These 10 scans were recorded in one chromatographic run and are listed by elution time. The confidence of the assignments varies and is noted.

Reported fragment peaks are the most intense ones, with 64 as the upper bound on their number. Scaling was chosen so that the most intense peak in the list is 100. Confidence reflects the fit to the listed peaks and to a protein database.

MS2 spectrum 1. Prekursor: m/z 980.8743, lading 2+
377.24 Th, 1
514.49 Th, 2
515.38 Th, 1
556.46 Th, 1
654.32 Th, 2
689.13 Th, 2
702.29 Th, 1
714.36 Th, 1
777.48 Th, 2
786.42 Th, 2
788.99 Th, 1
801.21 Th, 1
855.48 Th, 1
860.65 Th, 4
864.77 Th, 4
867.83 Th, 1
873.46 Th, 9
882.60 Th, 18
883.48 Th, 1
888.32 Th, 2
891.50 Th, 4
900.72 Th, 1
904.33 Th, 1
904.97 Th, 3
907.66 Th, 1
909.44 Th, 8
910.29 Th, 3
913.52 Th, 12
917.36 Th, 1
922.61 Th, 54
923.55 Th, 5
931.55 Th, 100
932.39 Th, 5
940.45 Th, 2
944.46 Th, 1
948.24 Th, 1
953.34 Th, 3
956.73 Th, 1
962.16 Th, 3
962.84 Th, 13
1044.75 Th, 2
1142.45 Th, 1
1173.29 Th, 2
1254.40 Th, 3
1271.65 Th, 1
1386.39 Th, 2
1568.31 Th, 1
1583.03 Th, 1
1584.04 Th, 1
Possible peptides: {"AGY(ph)TTDESS(ph)SSSLHTTR with an M+1 precursor": "very low", "AGY(ph)TTDESSS(ph)SSLHTTR with an M+1 precursor": "very low", "AGY(ph)TTDES(ph)SSSSLHTTR with an M+1 precursor": "very low", "AGY(ph)TTDESSSS(ph)SLHTTR with an M+1 precursor": "very low"}
Same sequence; the site is what is uncertain.
Assignments (top candidate): 888.32 = y8, 689.13 = b6, 1254.40 = y11-NH3, 931.55 = precursor-H3PO4^2+

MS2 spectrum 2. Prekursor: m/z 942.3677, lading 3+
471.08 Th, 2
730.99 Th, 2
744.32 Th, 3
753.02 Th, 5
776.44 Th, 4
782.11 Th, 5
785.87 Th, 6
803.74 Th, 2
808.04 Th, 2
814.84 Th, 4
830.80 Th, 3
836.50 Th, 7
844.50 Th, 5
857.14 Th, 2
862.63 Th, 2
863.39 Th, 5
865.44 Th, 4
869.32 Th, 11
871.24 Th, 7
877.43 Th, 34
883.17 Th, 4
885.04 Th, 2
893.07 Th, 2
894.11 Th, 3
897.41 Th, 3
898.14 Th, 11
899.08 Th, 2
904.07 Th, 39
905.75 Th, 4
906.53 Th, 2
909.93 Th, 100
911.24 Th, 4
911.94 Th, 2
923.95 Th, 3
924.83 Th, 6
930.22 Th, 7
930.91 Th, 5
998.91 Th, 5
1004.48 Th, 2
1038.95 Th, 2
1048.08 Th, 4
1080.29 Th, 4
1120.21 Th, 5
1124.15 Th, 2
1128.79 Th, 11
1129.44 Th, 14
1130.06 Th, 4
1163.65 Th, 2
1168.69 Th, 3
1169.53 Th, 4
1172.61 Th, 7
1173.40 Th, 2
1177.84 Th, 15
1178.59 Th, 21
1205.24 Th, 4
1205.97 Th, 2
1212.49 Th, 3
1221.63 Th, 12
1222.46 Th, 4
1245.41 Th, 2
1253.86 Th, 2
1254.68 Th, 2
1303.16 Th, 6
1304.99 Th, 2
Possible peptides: {"GYYSPYSVSGSGS(ph)TAGS(ph)RTGSRTGS(ph)R": "very low", "GYYSPYSVSGS(ph)GS(ph)TAGS(ph)RTGSRTGSR": "very low", "GYYSPYSVSGSGS(ph)TAGS(ph)RTGS(ph)RTGSR": "very low", "GYYSPYSVSGSGS(ph)TAGSRT(ph)GSRTGS(ph)R": "very low"}
Same sequence; the site is what is uncertain.
Assignments (top candidate): 1048.08 = y20^2+, 1129.44 = y21^2+, 1177.84 = y22^2+, 1221.63 = y23^2+, 1303.16 = y24^2+, 869.32 = y24^3+, 471.08 = b4, 998.91 = y20-H3PO4^2+, 1172.61 = y23-H3PO4^2+, 909.93 = precursor-H3PO4^3+

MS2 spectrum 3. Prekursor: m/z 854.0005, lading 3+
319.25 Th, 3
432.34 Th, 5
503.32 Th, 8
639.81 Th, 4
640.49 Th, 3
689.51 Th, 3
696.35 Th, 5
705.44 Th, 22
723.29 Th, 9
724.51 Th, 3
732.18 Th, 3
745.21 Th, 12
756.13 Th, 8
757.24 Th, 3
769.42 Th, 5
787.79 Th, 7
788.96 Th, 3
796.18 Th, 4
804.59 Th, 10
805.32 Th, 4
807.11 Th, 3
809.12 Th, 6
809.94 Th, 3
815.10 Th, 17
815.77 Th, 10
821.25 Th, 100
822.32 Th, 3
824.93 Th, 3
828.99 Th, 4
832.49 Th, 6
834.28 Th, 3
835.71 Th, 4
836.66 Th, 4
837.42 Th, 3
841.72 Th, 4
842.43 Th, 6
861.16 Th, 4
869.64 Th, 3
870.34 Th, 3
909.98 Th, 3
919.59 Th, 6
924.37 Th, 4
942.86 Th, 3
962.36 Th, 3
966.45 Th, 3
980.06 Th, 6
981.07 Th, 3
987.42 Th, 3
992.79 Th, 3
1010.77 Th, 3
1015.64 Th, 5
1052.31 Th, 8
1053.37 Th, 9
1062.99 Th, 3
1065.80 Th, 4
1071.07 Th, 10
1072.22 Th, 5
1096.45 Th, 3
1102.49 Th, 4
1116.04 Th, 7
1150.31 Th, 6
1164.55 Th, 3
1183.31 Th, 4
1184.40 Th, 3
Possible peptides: {"S(ph)RS(ph)ESDLSQPESDEEGYALSGR with an M+1 precursor": "very low", "SRS(ph)ES(ph)DLSQPESDEEGYALSGR with an M+1 precursor": "very low", "S(ph)RSES(ph)DLSQPESDEEGYALSGR with an M+1 precursor": "very low", "SRSES(ph)DLS(ph)QPESDEEGYALSGR with an M+1 precursor": "very low"}
Same sequence; the site is what is uncertain.
Assignments (top candidate): 319.25 = y3, 432.34 = y4, 503.32 = y5, 723.29 = y7, 1096.45 = y10, 769.42 = y14^2+, 1150.31 = b9, 1164.55 = b20^2+, 924.37 = b8-H3PO4, 1052.31 = b9-H3PO4, 639.81 = b11-H3PO4^2+, 980.06 = b17-H3PO4^2+, 1015.64 = b18-H3PO4^2+, 705.44 = y13^2+ or y7-H2O, 821.25 = precursor-H3PO4^3+

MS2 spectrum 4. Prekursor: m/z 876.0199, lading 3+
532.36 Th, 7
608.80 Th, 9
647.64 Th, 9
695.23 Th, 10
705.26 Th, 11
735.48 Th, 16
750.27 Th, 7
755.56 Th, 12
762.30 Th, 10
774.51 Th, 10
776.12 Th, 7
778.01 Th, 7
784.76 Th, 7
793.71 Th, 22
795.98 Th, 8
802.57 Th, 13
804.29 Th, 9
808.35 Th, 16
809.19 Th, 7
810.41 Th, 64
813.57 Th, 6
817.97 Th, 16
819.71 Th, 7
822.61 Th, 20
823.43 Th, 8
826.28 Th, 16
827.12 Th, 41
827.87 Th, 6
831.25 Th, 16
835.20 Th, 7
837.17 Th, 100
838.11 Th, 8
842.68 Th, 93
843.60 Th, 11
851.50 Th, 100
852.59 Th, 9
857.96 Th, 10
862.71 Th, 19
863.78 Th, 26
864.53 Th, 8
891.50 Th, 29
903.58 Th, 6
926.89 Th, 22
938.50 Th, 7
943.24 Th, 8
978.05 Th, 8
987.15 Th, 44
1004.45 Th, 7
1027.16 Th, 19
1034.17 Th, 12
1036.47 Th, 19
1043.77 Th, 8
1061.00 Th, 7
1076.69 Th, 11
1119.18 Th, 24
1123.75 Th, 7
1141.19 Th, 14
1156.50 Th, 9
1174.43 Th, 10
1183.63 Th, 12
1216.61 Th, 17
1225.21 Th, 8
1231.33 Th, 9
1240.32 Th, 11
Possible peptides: {"ALEEDLC(cam)RQTSS(ph)S(ph)PEGC(cam)GVEIK with an M+1 precursor": "very low", "ALEEDLC(cam)RQTS(ph)SS(ph)PEGC(cam)GVEIK with an M+1 precursor": "very low", "ALEEDLC(cam)RQTS(ph)S(ph)SPEGC(cam)GVEIK with an M+1 precursor": "very low"}
Same sequence; the site is what is uncertain.
Assignments (top candidate): 762.30 = y7, 891.50 = y8, 978.05 = y16^2+, 1156.50 = y19^2+, 831.25 = b7, 987.15 = b8, 1216.61 = b10, 608.80 = b10^2+, 1119.18 = b19^2+, 1183.63 = b20^2+, 1240.32 = b21^2+, 810.41 = b13-H2O^2+, 705.26 = y6 or y12^2+, 842.68 = precursor-H3PO4^3+

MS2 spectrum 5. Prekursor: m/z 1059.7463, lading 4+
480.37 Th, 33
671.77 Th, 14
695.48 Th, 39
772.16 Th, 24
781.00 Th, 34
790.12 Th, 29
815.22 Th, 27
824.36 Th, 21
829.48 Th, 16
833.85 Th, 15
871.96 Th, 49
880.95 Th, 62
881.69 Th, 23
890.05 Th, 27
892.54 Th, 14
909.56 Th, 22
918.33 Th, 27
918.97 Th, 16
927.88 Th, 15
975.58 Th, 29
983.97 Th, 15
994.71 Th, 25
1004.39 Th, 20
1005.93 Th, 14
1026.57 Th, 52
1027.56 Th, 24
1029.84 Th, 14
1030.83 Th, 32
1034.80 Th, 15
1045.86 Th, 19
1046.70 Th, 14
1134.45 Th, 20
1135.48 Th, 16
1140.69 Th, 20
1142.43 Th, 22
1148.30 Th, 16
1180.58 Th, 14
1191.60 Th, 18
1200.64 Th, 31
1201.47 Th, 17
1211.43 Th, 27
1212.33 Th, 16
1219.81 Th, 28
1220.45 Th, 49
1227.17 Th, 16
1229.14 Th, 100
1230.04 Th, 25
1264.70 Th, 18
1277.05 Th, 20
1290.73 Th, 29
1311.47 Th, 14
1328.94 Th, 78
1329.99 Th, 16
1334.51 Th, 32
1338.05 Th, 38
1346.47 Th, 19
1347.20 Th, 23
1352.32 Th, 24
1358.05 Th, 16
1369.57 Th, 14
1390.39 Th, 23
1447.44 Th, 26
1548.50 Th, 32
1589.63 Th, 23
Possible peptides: {"VTPLQSPIDKPSDSLSIGNGDNSQQISNSDT(ph)PS(ph)PPPGLSK with an M+1 precursor": "very low", "VTPLQS(ph)PIDKPSDSLSIGNGDNSQQISNSDTPS(ph)PPPGLSK with an M+1 precursor": "very low", "VTPLQSPIDKPSDSLSIGNGDNSQQISNS(ph)DTPS(ph)PPPGLSK with an M+1 precursor": "very low", "VTPLQSPIDKPSDSLSIGN(deam)GDNSQQISNSDT(ph)PS(ph)PPPGLSK": "very low"}
Assignments (top candidate): 695.48 = y7, 480.37 = y9^2+, 1140.69 = y10, 671.77 = y12^2+, 1200.64 = y22^2+, 1229.14 = y23^2+, 1328.94 = y25^2+, 790.12 = b15^2+, 890.05 = b17^2+, 975.58 = b19^2+, 1004.39 = b20^2+, 1390.39 = b27^2+, 1447.44 = b28^2+, 1548.50 = b30^2+

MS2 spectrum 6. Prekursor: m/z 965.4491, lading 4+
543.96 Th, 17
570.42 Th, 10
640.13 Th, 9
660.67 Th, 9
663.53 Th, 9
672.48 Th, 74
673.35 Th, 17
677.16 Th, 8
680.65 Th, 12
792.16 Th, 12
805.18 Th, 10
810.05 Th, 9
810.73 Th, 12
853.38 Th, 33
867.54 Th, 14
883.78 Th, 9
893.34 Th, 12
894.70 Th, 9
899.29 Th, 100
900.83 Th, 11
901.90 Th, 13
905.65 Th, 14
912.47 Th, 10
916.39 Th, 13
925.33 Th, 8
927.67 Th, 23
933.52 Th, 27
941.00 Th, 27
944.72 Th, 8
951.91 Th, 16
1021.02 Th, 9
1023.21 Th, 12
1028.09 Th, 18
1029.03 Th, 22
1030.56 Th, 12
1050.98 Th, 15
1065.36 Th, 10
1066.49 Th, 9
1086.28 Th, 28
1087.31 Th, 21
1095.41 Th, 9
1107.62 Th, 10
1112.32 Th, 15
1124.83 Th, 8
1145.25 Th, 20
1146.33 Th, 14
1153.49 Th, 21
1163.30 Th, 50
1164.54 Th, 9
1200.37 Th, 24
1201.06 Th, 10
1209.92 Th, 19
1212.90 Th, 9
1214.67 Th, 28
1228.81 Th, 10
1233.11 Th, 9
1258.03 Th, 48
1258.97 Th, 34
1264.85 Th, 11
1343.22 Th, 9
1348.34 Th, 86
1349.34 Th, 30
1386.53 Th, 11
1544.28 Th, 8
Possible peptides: {"EIFVSESSQGVPAVDQKPSS(ph)PPPAPC(cam)PSEIQMEPR with an M+1 precursor": "moderate", "EIFVSESSQGVPAVDQKPS(ph)SPPPAPC(cam)PSEIQMEPR with an M+1 precursor": "very low"}
Same sequence; the site is what is uncertain.
Assignments (top candidate): 543.96 = y9^2+, 672.48 = y11^2+, 853.38 = y15^2+, 1029.03 = y18^2+, 1214.67 = y21^2+, 1348.34 = y24^2+, 899.29 = y24^3+, 1163.30 = b11, 1028.09 = b20-H3PO4^2+, 1258.03 = b24^2+ or b25-H3PO4^2+, 1386.53 = b26^2+ or b27-H3PO4^2+

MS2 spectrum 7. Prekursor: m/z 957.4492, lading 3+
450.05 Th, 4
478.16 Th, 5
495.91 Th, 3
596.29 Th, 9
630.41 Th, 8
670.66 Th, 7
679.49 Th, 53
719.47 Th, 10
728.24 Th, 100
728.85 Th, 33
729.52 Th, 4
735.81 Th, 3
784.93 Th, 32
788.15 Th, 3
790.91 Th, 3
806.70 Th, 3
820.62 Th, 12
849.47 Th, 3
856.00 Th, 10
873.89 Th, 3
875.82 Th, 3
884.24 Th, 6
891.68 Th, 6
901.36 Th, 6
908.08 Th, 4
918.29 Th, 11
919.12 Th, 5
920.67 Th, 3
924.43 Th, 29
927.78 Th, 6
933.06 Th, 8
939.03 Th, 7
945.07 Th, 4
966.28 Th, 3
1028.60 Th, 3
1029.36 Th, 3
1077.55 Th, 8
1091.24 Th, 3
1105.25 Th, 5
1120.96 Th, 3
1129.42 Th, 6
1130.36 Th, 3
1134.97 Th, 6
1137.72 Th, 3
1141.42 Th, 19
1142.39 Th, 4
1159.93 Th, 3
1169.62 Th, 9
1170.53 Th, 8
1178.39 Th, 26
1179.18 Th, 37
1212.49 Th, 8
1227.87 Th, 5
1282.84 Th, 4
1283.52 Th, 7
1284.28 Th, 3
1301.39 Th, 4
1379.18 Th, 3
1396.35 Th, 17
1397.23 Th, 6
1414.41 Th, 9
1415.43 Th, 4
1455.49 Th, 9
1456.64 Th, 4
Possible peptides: {"EPTSVSDSENIAAIPS(ph)PVTS(ph)PVLSRR with an M+1 precursor": "moderate", "EPTSVSDSENIAAIPS(ph)PVTSPVLS(ph)RR with an M+1 precursor": "very low"}
Same sequence; the site is what is uncertain.
Assignments (top candidate): 630.41 = y5, 596.29 = y10^2+, 1455.49 = y12, 728.24 = y12^2+, 784.93 = y13^2+, 820.62 = y14^2+, 856.00 = y15^2+, 1077.55 = y19^2+, 1134.97 = y20^2+, 1178.39 = y21^2+, 1227.87 = y22^2+, 1301.39 = b13, 1414.41 = b14, 735.81 = y13-H3PO4^2+, 806.70 = y15-H3PO4^2+, 1028.60 = y19-H3PO4^2+, 1129.42 = y21-H3PO4^2+, 1141.42 = b11-H2O, 1212.49 = b12-H2O, 790.91 = b16-H3PO4^2+, 679.49 = y12-H3PO4^2+ or y11^2+, 1169.62 = y21-H2O^2+ or b22^2+, 924.43 = precursor-H3PO4^3+, 1415.43 = b14 isotope, 1456.64 = y12 isotope

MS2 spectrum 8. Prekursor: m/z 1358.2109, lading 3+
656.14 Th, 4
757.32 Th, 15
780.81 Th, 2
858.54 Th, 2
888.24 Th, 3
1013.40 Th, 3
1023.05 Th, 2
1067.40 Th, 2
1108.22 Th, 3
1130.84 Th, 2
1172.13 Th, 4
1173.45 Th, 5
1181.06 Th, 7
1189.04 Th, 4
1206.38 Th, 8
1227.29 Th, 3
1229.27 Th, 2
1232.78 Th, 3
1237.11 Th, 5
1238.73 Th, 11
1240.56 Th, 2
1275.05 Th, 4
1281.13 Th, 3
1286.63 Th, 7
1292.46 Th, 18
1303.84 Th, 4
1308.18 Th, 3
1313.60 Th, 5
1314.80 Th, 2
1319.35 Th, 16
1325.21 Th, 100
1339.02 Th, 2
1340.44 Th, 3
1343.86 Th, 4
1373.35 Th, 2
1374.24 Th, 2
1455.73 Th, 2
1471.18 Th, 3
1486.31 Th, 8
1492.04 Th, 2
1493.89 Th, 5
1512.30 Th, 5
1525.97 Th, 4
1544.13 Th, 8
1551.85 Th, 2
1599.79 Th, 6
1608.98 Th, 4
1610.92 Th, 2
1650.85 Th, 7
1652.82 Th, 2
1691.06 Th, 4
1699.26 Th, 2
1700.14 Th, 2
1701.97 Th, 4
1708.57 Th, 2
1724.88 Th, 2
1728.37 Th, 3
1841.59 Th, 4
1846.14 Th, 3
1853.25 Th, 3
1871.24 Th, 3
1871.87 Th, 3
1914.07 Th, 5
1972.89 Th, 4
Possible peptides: {"IDEPNTPYHNMIGDDEDAYS(ph)DS(ph)EGNEVM(ox)TPDILAK with an M+1 precursor": "low", "IDEPNTPYHNMIGDDEDAY(ph)SDS(ph)EGNEVM(ox)TPDILAK with an M+1 precursor": "very low", "IDEPNTPYHNMIGDDEDAY(ph)S(ph)DSEGNEVM(ox)TPDILAK with an M+1 precursor": "very low", "IDEPNT(ph)PYHNMIGDDEDAYSDS(ph)EGNEVM(ox)TPDILAK with an M+1 precursor": "very low"}
Same sequence; the site is what is uncertain.
Assignments (top candidate): 757.32 = y7, 1238.73 = y32^3+, 1067.40 = b9, 1841.59 = b16, 1237.11 = b21^2+, 1871.24 = b32^2+, 1189.04 = y21-H3PO4^2+, 1275.05 = y23-H3PO4^2+, 1486.31 = b26-H3PO4^2+, 1608.98 = b28-H3PO4^2+, 1914.07 = b34-H3PO4^2+, 1325.21 = precursor-H3PO4^3+

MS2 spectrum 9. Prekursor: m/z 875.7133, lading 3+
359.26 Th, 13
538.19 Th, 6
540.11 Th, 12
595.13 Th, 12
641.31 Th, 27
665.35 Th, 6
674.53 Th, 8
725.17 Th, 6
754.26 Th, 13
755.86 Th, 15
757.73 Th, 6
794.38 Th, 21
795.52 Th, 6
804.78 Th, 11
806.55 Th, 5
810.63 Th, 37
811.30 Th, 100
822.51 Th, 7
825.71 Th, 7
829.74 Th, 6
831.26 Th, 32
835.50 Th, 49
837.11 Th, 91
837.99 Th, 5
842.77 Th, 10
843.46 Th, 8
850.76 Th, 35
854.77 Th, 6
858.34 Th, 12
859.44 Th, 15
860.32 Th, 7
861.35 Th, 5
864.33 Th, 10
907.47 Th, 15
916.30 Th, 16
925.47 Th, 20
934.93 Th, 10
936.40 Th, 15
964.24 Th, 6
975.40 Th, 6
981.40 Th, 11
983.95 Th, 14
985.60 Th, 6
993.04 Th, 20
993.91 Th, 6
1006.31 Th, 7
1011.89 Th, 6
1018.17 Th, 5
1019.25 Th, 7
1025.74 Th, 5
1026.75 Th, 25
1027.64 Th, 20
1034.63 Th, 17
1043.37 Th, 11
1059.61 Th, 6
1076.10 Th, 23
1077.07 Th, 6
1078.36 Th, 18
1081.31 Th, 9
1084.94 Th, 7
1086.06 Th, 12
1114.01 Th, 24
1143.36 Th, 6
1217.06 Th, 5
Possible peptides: {"KLVNPLELGNS(ph)SS(ph)QDEITT(ph)PSR": "very low", "KLVNPLELGNS(ph)S(ph)SQDEITT(ph)PSR": "very low", "KLVNPLELGNSS(ph)S(ph)QDEITT(ph)PSR": "very low"}
Same sequence; the site is what is uncertain.
Assignments (top candidate): 359.26 = y3, 540.11 = y4, 641.31 = y5, 754.26 = y6, 831.26 = y13^2+, 916.30 = y15^2+, 1086.06 = y18^2+, 665.35 = b6, 794.38 = b7, 907.47 = b8, 936.40 = b16^2+, 993.04 = b17^2+, 1043.37 = b18^2+, 725.17 = y12-H3PO4^2+, 811.30 = y14-H3PO4^2+, 850.76 = y14-H2O^2+, 983.95 = b17-H2O^2+, 1084.94 = b19-H3PO4^2+, 1217.06 = b21-H2O^2+, 795.52 = b7 isotope

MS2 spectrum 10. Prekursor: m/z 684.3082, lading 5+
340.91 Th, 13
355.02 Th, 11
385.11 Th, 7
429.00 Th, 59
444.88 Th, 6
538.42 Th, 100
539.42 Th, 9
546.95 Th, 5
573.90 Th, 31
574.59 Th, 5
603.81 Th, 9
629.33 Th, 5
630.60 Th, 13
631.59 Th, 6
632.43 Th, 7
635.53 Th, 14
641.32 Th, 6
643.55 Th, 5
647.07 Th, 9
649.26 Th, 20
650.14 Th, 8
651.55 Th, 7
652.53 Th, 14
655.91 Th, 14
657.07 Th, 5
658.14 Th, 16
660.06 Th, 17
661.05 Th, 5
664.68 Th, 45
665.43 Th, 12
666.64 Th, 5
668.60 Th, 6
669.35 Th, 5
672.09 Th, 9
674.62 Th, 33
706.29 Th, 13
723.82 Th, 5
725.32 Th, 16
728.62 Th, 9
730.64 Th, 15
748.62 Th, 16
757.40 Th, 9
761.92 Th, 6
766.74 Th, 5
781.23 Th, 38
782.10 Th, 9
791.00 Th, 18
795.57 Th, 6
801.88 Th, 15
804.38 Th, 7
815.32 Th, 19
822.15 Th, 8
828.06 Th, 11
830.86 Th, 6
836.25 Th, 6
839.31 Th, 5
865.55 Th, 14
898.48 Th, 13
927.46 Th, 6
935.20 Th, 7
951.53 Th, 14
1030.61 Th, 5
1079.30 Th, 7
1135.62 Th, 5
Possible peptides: {"SAPPAGDEPLAET(ph)ESES(ph)EAELAGFSPVVDVKK with an M+1 precursor": "very low", "SAPPAGDEPLAETES(ph)ES(ph)EAELAGFSPVVDVKK with an M+1 precursor": "very low", "SAPPAGDEPLAET(ph)ES(ph)ESEAELAGFSPVVDVKK with an M+1 precursor": "very low", "S(ph)APPAGDEPLAETESES(ph)EAELAGFSPVVDVKK with an M+1 precursor": "very low"}
Same sequence; the site is what is uncertain.
Assignments (top candidate): 538.42 = y10^2+, 573.90 = y11^2+, 630.60 = y12^2+, 730.64 = y14^2+, 658.14 = y18^3+, 725.32 = b8, 1135.62 = b12, 669.35 = y6-H2O, 1030.61 = b20-H3PO4^2+, 664.68 = precursor-H3PO4^5+

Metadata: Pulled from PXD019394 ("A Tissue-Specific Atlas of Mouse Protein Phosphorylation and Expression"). The sample was prepared from Mus musculus. Sample details: run type: fraction series; material: testis; extract: phosphopeptides, SCX-IMAC enrichment; fraction: 5. The protease here was trypsin. Measured on LTQ Orbitrap (CID). Fragments were measured at unit resolution, so match them within 0.5 m/z.